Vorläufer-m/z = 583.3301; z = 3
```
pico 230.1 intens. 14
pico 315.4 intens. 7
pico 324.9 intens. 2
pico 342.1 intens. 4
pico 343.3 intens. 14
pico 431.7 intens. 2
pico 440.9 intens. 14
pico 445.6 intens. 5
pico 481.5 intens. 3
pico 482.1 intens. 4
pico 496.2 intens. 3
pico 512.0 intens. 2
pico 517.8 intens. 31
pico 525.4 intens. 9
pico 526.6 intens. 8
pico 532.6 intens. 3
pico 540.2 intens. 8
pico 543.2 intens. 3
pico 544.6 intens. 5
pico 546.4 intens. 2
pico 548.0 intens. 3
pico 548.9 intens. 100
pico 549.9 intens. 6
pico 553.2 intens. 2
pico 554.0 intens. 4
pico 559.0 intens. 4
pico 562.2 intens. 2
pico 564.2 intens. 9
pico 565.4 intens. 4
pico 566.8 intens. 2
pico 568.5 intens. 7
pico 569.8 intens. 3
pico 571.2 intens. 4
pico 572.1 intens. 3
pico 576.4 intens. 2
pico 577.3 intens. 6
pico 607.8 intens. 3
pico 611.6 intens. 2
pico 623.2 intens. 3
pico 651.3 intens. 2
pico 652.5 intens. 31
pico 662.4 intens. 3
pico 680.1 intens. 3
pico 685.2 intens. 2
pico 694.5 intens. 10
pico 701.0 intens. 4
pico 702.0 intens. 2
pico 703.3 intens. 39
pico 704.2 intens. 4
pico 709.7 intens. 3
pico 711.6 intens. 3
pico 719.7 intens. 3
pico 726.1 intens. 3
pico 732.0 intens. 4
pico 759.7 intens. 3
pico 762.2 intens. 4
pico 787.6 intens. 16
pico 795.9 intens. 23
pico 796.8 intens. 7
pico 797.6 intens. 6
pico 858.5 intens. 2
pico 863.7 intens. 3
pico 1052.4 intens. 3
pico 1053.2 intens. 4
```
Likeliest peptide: unidentified
Neutral mass: 1746.968 Da

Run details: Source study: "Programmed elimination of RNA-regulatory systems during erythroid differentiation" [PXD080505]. Organisms in this study: Homo sapiens and Mus musculus. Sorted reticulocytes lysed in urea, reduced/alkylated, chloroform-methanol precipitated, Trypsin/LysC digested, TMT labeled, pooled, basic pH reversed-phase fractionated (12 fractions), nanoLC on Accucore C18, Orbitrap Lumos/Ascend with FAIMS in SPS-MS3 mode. The sample: material: sorted blood reticulocytes; method: TMT multiplexed, SPS-MS3 with FAIMS; fraction: BPRP fraction 05. The proteins had been digested by trypsin. Fragmentation type: CID. Expect fragment mass errors of up to 0.5 m/z.